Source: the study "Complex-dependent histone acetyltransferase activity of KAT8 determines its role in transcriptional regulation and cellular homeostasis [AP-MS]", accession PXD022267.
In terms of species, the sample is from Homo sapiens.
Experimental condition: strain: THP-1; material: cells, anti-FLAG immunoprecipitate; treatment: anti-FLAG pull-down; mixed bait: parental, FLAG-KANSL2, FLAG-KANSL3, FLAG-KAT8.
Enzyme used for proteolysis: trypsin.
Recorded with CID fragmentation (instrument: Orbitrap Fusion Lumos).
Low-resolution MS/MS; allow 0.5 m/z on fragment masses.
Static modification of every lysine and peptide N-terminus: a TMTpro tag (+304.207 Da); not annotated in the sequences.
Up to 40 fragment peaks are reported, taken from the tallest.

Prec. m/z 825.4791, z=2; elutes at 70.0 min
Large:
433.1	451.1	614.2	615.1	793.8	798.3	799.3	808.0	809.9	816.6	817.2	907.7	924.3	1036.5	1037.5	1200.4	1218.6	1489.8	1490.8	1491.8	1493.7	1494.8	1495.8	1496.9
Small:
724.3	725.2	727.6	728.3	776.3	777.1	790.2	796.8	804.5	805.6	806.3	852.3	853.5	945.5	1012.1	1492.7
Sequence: QYQQAIYK
Reliability: 0.99
Also possible: none
Mods: only the fixed ones; Elemental formula: C64[13C]14H122N14[15N]4O20; Calculated monoisotopic mass: 1648.9434 Da; Precursor error: +0.2 ppm; Matched intensity: 29%; Bonds covered: 5 of 7; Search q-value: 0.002; Protein's organism: Homo sapiens; Measured neutral mass: 1648.944 Da; Order not fixed by the main ion series: Y2-Q3, A5-I6
Explained peaks:
y2: 614.2
y6-17: 1037.5
y1: 451.1
prec-18^2+: 816.6
b6: 1036.5
y2 M+1: 615.1
y4: 798.3
b1: 433.1
b3: 724.3
b4: 852.3